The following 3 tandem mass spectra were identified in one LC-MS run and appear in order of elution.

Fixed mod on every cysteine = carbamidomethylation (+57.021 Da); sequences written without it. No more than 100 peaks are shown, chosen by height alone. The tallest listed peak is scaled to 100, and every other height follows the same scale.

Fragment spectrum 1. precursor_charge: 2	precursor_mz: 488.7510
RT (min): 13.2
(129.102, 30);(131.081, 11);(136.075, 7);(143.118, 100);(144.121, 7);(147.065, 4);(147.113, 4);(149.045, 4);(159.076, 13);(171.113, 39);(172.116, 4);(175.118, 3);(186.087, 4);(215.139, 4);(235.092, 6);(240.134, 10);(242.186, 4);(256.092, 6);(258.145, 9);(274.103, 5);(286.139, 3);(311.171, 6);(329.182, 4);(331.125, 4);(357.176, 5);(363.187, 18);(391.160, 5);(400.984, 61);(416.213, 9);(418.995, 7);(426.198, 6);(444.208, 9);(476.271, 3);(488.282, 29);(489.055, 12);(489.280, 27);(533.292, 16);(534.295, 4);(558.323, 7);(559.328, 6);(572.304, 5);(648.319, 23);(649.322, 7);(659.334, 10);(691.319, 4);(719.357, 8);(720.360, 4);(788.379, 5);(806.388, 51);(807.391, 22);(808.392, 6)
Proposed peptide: AVSADGLKSE
Conf.: 0.99
Modifications: none
Cleavages seen: 7 of 9
Explained peaks: 143.12 (a2), 806.39 (y8), 171.11 (b2), 648.32 (y6), 807.39 (y8 isotope), 363.19 (y3), 533.29 (y5), 159.08 (int SA), 131.08 (int SA-28), 240.13 (b3-18), 258.15 (b3), 416.21 (a5), 444.21 (b5), 719.36 (y7), 144.12 (a2 isotope), 649.32 (y6 isotope), 235.09 (y2), 311.17 (b4-18), 426.20 (b5-18), 808.39 (y8 2nd isotope), 256.09 (int SAD-18), 788.38 (y8-18), 357.18 (int ADGL), 274.10 (int SAD), 172.12 (b2 isotope), 329.18 (b4), 720.36 (y7 isotope), 534.30 (y5 isotope), 331.13 (int SADG), 242.19 (int LK), 476.27 (y4), 286.14 (int DGL)

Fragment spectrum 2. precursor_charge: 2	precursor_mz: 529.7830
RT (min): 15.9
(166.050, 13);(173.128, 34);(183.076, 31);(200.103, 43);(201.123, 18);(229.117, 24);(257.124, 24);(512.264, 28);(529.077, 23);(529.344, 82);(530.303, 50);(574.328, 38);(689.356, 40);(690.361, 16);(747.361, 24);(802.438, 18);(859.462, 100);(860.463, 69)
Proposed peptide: AQGLDASQIR
Conf.: 0.90
Modifications: none
Cleavages seen: 4 of 9
Explained peaks: 859.46 (y8), 860.46 (y8 isotope), 200.10 (b2), 689.36 (y6), 574.33 (y5), 183.08 (b2-17), 257.12 (b3), 229.12 (int LD), 802.44 (y7), 201.12 (int LD-28), 690.36 (y6 isotope)

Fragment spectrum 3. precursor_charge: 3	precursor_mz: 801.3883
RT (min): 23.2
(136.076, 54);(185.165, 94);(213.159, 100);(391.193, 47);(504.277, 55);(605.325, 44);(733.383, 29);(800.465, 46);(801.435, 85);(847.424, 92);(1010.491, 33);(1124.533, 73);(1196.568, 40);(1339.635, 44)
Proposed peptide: VIVEGYTDSVGSANYNQTLSER
Conf.: 0.90
Modifications: none
Cleavages seen: 8 of 21
Explained peaks: 213.16 (b2), 185.17 (a2), 847.42 (y7), 1124.53 (y9), 504.28 (y4), 136.08 (immonium Y), 391.19 (y3), 605.33 (y5), 1010.49 (y8), 733.38 (y6)

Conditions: Experimental condition: material: biological traces on historical clothing; extract: SDS-PAGE single band, trypsin digest. The peptides come from proteins digested with trypsin. The peptides were measured on Orbitrap Astral.